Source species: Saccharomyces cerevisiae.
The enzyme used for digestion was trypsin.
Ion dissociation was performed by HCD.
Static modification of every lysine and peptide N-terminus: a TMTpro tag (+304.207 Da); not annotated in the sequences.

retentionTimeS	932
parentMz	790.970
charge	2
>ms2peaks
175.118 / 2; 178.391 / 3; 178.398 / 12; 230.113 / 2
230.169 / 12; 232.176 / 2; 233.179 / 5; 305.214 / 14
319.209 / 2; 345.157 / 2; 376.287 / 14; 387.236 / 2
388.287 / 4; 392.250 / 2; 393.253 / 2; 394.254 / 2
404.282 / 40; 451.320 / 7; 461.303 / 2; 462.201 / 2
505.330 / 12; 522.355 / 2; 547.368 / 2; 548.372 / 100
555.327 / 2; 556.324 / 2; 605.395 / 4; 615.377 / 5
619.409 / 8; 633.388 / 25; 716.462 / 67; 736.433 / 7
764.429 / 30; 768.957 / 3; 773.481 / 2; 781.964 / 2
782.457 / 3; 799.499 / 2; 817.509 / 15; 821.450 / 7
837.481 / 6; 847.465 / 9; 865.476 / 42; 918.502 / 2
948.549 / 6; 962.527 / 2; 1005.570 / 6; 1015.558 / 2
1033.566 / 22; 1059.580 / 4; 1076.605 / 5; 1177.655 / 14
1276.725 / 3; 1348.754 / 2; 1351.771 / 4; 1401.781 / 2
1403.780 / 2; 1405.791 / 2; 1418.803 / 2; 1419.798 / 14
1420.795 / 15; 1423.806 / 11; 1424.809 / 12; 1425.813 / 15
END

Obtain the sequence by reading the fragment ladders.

Charge 2+ and m/z 790.970 put the neutral mass of the precursor at 1579.925 Da.

From the C-terminus, the y series, with water plus one proton (19.018) as its origin:
y1 451.320: +432.302 = K(+304.21)
y2 548.372: +97.052 = P
y3 619.409: +71.037 = A
y4 716.462: +97.053 = P
y5 817.509: +101.047 = T
y6 948.549: +131.040 = M
y7 1076.605: +128.056 = Q
y8 1177.655: +101.050 = T
End of the y ladder to MH+: 403.28 = V with the terminal +304.21

With a proton (1.007) as the starting point, the b ladder from the N-terminus reads:
b1 404.282: +403.275 = V with the terminal +304.21
b2 505.330: +101.048 = T
b3 633.388: +128.058 = Q
b4 764.429: +131.041 = M
b5 865.476: +101.047 = T
b6 962.527: +97.051 = P
b7 1033.566: +71.039 = A
Remaining mass between the last b ion and MH+ - H2O: 529.36 = tentatively K(+304.21) + P, order unknown

matched_peptide = VTQMTPAPK; calculated_mass = 1579.925 Da.

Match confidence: very strong, 99%
Marked peaks:
y1+ 451.32
y2+ 548.37
y3+ 619.41
y4+ 716.46
y5+ 817.51
y6+ 948.55
y7+ 1076.61
y8+ 1177.66
b1+ 404.28
b2+ 505.33
b3+ 633.39
b4+ 764.43
b5+ 865.48
b6+ 962.53
b7+ 1033.57
y5-H2O+ 799.50
y7-NH3+ 1059.58
b3-H2O+ 615.38
b5-H2O+ 847.47
b7-H2O+ 1015.56
a1+ 376.29
a3+ 605.40
a4+ 736.43
a5+ 837.48
a7+ 1005.57
precursor-H2O++ 781.96
precursor-NH3++ 782.46
internal TQ 230.11
internal TQMT 462.20
intact tag 305.21